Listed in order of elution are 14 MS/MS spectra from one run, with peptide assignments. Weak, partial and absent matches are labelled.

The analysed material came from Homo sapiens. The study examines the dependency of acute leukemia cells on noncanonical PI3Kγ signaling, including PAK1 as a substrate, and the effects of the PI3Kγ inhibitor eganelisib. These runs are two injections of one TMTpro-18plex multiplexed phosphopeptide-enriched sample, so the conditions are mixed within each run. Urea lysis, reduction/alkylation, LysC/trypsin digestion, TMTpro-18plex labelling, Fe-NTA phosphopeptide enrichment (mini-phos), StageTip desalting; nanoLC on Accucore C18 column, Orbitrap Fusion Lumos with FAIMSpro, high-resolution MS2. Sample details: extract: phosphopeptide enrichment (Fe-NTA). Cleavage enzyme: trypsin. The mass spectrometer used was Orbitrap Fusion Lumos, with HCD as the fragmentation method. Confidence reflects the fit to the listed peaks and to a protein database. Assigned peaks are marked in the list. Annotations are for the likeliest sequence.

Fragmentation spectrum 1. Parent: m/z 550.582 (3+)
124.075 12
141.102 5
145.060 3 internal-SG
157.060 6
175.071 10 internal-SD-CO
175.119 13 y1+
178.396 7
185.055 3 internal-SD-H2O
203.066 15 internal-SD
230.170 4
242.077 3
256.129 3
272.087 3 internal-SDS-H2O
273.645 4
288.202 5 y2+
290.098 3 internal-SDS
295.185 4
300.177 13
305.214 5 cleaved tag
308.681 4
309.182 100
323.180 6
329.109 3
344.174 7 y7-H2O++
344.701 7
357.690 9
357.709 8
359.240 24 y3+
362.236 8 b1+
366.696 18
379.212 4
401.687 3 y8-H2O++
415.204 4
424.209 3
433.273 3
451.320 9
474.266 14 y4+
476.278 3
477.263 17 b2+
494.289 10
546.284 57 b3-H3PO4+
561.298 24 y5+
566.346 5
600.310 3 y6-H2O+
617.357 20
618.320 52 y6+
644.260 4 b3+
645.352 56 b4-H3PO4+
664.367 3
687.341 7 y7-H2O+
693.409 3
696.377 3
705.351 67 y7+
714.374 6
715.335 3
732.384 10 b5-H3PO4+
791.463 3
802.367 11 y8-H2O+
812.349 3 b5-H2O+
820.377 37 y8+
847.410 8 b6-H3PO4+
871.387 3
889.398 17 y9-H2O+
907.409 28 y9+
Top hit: [+304.2071]-GDS[+79.9663]VSDSGSDALR (confident, 99%)
Chemical formula: C56[13C]7H106N17[15N]2O30P
Matched intensity: 63%
Cleavages seen: 12 of 12
From protein: Programmed cell death protein 4 (PDCD4, Q53EL6)
Precursor neutral mass: 1648.724 Da
Residues the ladder does not order: none

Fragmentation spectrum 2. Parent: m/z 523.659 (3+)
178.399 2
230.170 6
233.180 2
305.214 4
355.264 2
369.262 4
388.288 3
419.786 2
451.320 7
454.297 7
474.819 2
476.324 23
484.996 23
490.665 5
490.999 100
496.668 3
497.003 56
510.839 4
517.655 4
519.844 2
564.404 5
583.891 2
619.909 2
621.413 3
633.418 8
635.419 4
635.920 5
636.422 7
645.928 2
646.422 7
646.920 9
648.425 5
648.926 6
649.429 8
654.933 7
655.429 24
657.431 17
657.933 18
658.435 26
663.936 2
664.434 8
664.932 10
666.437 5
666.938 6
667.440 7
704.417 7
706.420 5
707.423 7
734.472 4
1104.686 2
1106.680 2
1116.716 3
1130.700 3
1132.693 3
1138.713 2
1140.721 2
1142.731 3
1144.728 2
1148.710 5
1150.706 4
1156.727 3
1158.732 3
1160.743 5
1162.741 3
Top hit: no peptide assigned
Precursor neutral mass: 1567.955 Da

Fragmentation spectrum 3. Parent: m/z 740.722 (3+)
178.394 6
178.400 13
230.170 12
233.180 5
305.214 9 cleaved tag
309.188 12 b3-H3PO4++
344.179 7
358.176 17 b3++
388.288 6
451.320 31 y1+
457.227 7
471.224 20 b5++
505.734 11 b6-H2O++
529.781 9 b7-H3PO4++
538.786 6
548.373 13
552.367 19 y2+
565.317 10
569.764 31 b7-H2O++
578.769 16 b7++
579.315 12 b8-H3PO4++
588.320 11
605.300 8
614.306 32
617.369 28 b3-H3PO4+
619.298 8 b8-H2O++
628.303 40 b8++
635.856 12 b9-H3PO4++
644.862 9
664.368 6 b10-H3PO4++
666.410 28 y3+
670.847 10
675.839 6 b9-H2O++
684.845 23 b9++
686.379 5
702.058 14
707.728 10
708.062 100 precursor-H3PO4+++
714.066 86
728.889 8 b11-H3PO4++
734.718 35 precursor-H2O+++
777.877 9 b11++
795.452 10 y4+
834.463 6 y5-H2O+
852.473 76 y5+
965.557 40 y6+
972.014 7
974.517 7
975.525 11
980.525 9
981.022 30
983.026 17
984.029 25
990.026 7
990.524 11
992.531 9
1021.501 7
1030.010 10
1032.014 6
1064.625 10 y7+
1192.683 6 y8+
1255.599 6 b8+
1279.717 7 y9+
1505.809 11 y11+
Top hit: [+304.2071]-SRS[+79.9663]PESQVIGENTK[+304.2071] (confident, 98%)
Chemical formula: C78[13C]14H157N22[15N]4O34P
Matched intensity: 61%
Cleavages seen: 10 of 13
From protein: Isoform 2 of Zinc finger Ran-binding domain-containing protein 2 (ZRANB2, O95218-2)
Precursor neutral mass: 2219.144 Da
Residues the ladder does not order: S1-S3, P4-E5

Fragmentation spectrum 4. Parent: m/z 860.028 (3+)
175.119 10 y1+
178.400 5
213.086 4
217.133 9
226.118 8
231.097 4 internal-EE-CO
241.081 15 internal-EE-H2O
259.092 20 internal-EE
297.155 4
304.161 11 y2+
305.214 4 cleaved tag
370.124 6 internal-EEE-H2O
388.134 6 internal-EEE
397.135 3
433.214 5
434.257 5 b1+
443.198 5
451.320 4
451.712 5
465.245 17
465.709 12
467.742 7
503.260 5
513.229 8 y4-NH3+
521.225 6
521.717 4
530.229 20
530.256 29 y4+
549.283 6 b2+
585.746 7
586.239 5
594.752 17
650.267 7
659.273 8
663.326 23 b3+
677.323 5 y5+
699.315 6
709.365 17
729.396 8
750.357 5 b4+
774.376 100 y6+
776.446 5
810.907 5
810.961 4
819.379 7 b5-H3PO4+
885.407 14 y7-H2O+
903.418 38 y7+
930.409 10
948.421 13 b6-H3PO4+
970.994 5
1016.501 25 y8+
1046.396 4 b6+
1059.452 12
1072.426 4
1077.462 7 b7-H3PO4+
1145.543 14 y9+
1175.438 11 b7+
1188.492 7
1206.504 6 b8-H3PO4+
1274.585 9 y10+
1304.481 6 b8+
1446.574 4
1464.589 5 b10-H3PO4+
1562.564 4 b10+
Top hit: [+304.2071]-EDNSS[+79.9663]EEEEEIEPFPEER (probable, 95%); alternatively [+304.2071]-EDNS[+79.9663]SEEEEEIEPFPEER (unlikely, 5%)
These differ only in where the modification sits.
Chemical formula: C98[13C]7H158N23[15N]2O48P
Matched intensity: 62%
Cleavages seen: 15 of 17
From protein: AT-rich interactive domain-containing protein 4B (ARID4B, Q4LE39)
Precursor neutral mass: 2577.062 Da
Residues the ladder does not order: S5-E6, P15-E16

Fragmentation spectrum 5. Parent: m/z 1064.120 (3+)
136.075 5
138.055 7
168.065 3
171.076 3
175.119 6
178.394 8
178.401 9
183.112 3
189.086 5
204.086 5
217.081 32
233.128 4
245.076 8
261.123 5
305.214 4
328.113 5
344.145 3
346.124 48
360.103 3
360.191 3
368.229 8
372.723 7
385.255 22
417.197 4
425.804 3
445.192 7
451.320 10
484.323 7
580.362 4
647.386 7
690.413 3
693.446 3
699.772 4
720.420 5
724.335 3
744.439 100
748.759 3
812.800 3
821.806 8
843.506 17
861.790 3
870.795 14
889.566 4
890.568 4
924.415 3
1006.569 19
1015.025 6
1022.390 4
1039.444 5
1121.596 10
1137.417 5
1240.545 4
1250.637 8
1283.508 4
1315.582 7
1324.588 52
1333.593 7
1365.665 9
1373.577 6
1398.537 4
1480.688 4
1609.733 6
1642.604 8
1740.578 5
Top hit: no confident match
Precursor neutral mass: 3189.338 Da

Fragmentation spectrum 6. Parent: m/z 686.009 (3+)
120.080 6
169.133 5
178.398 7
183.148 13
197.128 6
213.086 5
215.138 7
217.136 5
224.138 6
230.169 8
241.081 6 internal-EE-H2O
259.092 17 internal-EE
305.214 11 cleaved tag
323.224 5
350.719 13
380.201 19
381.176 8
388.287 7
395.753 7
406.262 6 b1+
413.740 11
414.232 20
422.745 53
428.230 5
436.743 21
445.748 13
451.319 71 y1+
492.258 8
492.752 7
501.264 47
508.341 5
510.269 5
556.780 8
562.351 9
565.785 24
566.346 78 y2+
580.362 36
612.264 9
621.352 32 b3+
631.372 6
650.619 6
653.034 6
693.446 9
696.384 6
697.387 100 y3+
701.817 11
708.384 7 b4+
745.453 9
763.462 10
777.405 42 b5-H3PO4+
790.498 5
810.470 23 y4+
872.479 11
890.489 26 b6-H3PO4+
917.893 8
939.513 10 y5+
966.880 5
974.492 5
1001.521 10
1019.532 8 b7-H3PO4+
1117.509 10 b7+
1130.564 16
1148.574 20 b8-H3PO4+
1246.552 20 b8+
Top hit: [+304.2071]-TTNSS[+79.9663]LEEIMDK[+304.2071] (probable, 95%)
Chemical formula: C71[13C]14H145N16[15N]4O33PS
Matched intensity: 48%
Cleavages seen: 8 of 11
From protein: Intermembrane lipid transfer protein VPS13C (VPS13C, Q709C8)
Precursor neutral mass: 2055.005 Da
Residues the ladder does not order: T2-N3, S5-E7

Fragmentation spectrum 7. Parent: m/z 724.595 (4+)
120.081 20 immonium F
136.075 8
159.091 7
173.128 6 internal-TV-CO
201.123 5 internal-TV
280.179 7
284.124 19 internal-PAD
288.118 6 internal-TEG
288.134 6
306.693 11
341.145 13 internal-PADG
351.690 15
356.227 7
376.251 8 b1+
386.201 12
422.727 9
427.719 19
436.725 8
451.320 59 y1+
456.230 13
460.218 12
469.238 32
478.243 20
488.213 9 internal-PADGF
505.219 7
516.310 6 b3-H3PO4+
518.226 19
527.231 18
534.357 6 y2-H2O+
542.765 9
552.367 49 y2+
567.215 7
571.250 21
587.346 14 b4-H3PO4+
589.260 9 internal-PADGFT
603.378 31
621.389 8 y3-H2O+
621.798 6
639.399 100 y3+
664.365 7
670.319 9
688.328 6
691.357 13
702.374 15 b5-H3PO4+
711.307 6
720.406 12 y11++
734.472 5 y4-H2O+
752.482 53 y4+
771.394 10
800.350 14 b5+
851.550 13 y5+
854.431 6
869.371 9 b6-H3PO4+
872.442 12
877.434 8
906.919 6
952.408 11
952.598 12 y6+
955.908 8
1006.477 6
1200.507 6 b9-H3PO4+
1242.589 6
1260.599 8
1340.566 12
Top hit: [+304.2071]-AAS[+79.9663]ADS[+79.9663]TTEGTPADGFTVLSTK[+304.2071] (possible, 60%); alternatively [+304.2071]-AAS[+79.9663]ADSTT[+79.9663]EGTPADGFTVLSTK[+304.2071] (unlikely, 10%); alternatively [+304.2071]-AAS[+79.9663]ADST[+79.9663]TEGTPADGFTVLSTK[+304.2071] (unlikely, 10%); alternatively [+304.2071]-AAS[+79.9663]ADSTTEGT[+79.9663]PADGFTVLSTK[+304.2071] (unlikely, 10%)
These differ only in where the modification sits.
From protein: Core histone macro-H2A.1 (MACROH2A1, O75367)
Precursor neutral mass: 2894.351 Da

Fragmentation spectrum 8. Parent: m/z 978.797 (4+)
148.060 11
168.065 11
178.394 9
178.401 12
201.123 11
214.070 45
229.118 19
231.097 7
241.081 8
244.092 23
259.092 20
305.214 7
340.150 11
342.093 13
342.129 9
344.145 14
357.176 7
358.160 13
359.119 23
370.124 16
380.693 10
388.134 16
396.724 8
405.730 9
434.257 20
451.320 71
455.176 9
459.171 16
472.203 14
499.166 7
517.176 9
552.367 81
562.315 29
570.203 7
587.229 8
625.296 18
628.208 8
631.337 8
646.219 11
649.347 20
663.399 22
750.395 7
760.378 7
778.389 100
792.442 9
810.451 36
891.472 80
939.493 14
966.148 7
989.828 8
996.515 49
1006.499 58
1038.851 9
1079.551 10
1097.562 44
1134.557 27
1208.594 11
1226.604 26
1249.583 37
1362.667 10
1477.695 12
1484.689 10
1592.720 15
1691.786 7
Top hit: unknown
Precursor neutral mass: 3911.159 Da

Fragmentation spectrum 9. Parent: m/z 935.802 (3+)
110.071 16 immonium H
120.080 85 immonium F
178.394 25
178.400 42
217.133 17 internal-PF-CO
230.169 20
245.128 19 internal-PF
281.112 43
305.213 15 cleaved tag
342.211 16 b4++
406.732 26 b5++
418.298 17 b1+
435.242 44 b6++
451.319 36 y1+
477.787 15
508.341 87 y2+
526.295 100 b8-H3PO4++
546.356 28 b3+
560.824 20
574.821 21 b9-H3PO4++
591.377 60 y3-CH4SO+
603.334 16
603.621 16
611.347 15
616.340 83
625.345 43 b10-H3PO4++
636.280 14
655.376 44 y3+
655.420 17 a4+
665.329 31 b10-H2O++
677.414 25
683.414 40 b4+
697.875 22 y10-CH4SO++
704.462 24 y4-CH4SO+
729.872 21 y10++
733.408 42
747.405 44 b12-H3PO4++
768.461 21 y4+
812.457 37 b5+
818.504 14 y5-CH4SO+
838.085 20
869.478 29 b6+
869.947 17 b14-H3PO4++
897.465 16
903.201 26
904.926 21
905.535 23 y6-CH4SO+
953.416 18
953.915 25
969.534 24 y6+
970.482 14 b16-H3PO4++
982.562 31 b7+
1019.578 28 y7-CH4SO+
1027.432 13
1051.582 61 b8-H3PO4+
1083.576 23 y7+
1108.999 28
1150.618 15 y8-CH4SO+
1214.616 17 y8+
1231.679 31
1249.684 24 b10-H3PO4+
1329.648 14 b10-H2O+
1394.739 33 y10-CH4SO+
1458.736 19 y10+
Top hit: [+304.2071]-LGAHEGLS[+79.9663]PTPFMNSNLM[+15.9949]GK[+304.2071] (confident, 99%)
Chemical formula: C107[13C]14H196N27[15N]4O38PS2
Matched intensity: 70%
Cleavages seen: 14 of 19
From protein: Transcription factor 12 (TCF12, Q99081)
Precursor neutral mass: 2804.384 Da
Residues the ladder does not order: G2-A3, S8-T10, P11-F12, S15-N16

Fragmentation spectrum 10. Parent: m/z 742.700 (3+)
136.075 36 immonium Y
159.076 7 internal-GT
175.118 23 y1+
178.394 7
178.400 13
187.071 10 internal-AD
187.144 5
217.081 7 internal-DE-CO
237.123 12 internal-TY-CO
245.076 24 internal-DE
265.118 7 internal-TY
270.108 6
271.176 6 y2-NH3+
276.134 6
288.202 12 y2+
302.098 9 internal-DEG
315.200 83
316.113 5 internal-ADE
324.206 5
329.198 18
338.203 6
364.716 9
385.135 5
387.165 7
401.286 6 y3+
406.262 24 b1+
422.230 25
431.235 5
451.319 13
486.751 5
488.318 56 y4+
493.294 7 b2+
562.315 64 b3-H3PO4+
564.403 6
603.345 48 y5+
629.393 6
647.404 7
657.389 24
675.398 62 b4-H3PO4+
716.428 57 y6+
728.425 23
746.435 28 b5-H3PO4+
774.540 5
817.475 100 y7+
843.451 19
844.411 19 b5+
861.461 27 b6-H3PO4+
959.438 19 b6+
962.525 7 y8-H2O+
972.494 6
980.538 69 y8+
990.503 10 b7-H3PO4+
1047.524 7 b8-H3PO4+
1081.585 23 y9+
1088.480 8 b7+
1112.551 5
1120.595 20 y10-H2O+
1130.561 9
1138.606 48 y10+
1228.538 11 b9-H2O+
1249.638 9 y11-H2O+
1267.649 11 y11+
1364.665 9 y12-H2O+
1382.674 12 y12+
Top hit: [+304.2071]-TSS[+79.9663]IADEGTYTLDSILR (probable, 95%)
Chemical formula: C86[13C]7H154N21[15N]2O37P
Matched intensity: 74%
Cleavages seen: 14 of 16
From protein: Unconventional myosin-Va (MYO5A, Q9Y4I1)
Precursor neutral mass: 2225.078 Da
Residues the ladder does not order: S3-A5

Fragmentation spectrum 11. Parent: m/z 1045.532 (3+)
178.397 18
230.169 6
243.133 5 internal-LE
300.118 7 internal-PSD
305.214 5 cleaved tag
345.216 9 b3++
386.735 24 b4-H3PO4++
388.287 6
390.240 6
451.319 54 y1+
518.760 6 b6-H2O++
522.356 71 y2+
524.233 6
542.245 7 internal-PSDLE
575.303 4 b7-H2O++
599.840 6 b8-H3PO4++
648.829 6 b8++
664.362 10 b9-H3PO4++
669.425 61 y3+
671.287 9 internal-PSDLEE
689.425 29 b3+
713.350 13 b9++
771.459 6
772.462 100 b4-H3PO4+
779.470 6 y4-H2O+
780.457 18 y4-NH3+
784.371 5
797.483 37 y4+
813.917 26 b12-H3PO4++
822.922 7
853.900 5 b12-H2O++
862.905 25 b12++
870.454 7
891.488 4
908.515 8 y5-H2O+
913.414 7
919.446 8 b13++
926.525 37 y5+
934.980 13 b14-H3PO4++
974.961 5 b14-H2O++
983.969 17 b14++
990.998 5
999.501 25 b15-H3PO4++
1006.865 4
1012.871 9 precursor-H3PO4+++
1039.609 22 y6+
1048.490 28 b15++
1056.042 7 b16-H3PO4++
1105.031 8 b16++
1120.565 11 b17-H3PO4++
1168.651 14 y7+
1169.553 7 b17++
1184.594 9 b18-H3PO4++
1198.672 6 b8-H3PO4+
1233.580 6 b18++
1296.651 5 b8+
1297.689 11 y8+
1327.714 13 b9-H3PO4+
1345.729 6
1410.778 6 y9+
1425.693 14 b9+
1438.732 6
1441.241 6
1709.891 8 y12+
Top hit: [+304.2071]-RIDT[+79.9663]PSLEEPSDLEELEQFAK[+304.2071] (probable, 95%)
Chemical formula: C122[13C]14H219N28[15N]4O49P
Matched intensity: 89%
Cleavages seen: 12 of 20
From protein: POU domain, class 2, transcription factor 1 (POU2F1, P14859)
Precursor neutral mass: 3133.574 Da
Residues the ladder does not order: R1-D3, T4-E8, P10-D12

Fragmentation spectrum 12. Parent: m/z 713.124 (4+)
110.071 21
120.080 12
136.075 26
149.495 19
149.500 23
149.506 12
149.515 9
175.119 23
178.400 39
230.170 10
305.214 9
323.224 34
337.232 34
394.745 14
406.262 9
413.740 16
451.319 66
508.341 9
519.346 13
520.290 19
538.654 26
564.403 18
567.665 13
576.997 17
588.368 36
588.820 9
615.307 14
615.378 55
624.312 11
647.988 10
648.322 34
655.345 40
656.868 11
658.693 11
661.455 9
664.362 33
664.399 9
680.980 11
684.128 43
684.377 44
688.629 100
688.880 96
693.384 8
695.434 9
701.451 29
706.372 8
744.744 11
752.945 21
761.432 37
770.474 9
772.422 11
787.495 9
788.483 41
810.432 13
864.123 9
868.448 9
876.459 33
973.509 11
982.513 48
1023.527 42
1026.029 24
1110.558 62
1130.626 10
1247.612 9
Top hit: none found
Precursor neutral mass: 2848.467 Da

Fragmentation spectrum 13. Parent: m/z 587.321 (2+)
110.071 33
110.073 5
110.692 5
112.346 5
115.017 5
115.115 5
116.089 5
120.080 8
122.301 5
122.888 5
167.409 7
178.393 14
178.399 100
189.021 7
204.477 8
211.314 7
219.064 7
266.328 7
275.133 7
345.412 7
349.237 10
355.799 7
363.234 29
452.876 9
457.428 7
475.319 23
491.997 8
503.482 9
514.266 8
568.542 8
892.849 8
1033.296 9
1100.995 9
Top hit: no confident match
Precursor neutral mass: 1172.627 Da

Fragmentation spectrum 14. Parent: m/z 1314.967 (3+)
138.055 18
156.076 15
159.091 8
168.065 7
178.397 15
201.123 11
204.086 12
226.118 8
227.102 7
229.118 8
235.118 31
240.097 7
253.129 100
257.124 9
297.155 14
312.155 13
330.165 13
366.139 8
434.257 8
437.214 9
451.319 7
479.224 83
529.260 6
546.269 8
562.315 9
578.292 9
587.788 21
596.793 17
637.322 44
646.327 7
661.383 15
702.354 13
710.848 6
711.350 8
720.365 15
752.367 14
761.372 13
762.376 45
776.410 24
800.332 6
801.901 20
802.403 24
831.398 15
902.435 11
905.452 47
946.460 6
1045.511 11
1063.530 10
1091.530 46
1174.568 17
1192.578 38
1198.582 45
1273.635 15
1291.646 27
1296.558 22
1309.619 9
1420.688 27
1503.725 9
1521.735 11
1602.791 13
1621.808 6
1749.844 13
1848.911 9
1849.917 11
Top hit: no reliable match
Precursor neutral mass: 3941.879 Da